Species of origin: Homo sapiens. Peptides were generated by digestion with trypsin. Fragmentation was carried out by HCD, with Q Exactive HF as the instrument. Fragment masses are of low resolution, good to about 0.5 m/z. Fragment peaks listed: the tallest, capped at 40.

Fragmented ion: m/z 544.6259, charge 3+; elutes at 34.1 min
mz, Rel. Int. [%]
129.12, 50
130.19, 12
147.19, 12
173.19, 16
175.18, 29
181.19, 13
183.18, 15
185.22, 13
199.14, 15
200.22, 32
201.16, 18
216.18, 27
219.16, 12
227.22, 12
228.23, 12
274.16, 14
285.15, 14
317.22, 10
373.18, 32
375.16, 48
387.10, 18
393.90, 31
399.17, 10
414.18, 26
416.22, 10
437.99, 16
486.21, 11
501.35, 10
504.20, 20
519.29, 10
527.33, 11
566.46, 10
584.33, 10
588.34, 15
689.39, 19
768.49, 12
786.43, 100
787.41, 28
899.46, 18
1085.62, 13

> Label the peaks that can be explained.
y_1-H2O 129.12, y_1 147.19, a_2 173.19, b_2-H2O 183.18, b_5^2 274.16, y_3 373.18, y_7^2 393.90, b_4-NH3 399.17, b_4 416.22, y_4 501.35, a_5 519.29, b_11^2 566.46, y_5 588.34, y_6 689.39, y_7 786.43, y_7 isotope 787.41, y_8 899.46, y_10 1085.62

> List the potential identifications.
1) LSQSMSVLPTSKPEK, probability 99%

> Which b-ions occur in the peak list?
b4, b5 and b11.

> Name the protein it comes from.
Rab11 family-interacting protein 1 (RAB11FIP1, Q6WKZ4), residues 231 to 245.